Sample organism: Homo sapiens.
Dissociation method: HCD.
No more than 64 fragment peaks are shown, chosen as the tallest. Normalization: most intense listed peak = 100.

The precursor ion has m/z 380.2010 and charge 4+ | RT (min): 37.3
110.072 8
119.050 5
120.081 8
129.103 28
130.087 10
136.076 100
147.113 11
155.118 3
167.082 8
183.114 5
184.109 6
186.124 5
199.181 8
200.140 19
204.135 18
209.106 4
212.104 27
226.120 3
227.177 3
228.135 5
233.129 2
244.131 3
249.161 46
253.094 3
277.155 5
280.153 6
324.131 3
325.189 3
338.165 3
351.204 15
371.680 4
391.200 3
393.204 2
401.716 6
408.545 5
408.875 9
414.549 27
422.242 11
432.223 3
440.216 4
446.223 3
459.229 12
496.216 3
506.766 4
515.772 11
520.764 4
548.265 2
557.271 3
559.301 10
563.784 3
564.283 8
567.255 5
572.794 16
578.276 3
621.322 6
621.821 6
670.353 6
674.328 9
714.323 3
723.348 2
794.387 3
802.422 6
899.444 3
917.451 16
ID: LYPNIDKDHAFGK
Confidence: 99%
Modified residues: none; Molecular formula: C70H104N18O20; Precursor mass error: +4.9 ppm; Explained intensity: 84%; Bond coverage: 11 of 12; Measured neutral mass: 1516.775 Da
Peaks accounted for:
  110.072 imm H
  120.081 imm F
  129.103 y1-H2O
  130.087 y1-NH3
  136.076 imm Y
  147.113 y1
  184.109 PN-CO internal
  186.124 y2-H2O
  200.140 NI-CO internal
  204.135 y2
  209.106 HA internal
  212.104 PN internal
  228.135 NI internal
  244.131 DK internal
  249.161 a2
  253.094 DH internal
  277.155 b2
  280.153 y5 2+
  324.131 DHA internal
  325.189 PNI internal
  351.204 y3
  393.204 y7-NH3 2+
  401.716 y7 2+
  414.549 y11 3+
  422.242 y4
  440.216 PNID internal
  459.229 y8 2+
  496.216 DKDH internal
  506.766 y9-H2O 2+
  515.772 y9 2+
  559.301 y5
  563.784 y10-H2O 2+
  564.283 y10-NH3 2+
  572.794 y10 2+
  621.322 y11 2+
  621.821 y11 2+ isotope
  674.328 y6
  802.422 y7
  899.444 y8-H2O
  917.451 y8